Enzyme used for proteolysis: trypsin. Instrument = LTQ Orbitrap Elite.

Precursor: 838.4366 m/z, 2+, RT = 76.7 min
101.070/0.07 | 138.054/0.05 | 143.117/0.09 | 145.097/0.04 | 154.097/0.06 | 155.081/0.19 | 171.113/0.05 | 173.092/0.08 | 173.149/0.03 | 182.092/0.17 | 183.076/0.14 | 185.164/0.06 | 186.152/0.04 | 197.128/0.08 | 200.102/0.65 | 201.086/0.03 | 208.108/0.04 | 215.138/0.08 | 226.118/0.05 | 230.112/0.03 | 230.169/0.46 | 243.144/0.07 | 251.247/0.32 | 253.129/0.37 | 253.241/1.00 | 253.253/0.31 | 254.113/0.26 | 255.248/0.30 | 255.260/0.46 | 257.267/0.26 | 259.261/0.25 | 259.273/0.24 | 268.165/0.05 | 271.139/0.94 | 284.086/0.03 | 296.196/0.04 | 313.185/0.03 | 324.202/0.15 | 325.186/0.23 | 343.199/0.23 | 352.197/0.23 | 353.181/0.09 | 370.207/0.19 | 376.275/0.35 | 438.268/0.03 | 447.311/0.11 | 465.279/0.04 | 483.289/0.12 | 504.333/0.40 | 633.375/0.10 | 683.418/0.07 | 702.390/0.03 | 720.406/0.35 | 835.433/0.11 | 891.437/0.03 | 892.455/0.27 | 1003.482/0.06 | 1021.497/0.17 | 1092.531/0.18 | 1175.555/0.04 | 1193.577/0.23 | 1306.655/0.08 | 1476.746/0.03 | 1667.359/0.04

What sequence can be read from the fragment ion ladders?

The precursor ion at m/z 838.4366 carries charge 2+, so its neutral mass is 1674.859 Da.

y series from the C-terminal end, starting value H2O + H+ (19.018):
y1 376.275: +357.257 = K(+229.16)
y2 447.311: +71.036 = A
y3 504.333: +57.022 = G
y4 633.375: +129.042 = E
y5 720.406: +87.031 = S
y6 835.433: +115.027 = D
y7 892.455: +57.022 = G
y8 1021.497: +129.042 = E
y9 1092.531: +71.034 = A
y10 1193.577: +101.046 = T
y11 1306.655: +113.078 = L/I
The gap from the last y ion to the whole peptide (MH+) is 369.21, which corresponds to a gap, not read here

The b series is read from the N-terminus and starts from a proton (1.007):
b2 200.102: +199.095 = a gap, perhaps A + Q
b3 271.139: +71.037 = A
b4 370.207: +99.068 = V
b5 483.289: +113.082 = L/I

So far the sequence reads {199.095}AVLTAEGDSEGAK(+229.16), with masses in place of the unread parts. Leu and Ile weigh the same, so both are written L.

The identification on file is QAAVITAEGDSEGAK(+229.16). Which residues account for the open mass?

The gap of 199.095 is QA, calculated 199.096.
The whole peptide comes to 1674.863 Da, against 1674.859 measured.

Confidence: confident
Peak identities: {"a1": 101.070, "int AV-CO": 143.117, "int TA-CO": 145.097, "int TA-H2O": 155.081, "int AV": 171.113, "int TA": 173.092, "b2-H2O": 182.092, "b2-NH3": 183.076, "int IT-H2O": 197.128, "b2": 200.102, "int AE": 201.086, "int IT": 215.138, "intact tag": 230.169, "a3": 243.144, "b3-H2O": 253.129, "b3-NH3": 254.113, "b3": 271.139, "b4-H2O": 352.197, "b4-NH3": 353.181, "b4": 370.207, "y1": 376.275, "y2": 447.311, "b5-H2O": 465.279, "b5": 483.289, "y3": 504.333, "y4": 633.375, "y5-H2O": 702.390, "y5": 720.406, "y6": 835.433, "y7": 892.455, "y8-H2O": 1003.482, "y8": 1021.497, "y9": 1092.531, "y10": 1193.577, "y11": 1306.655}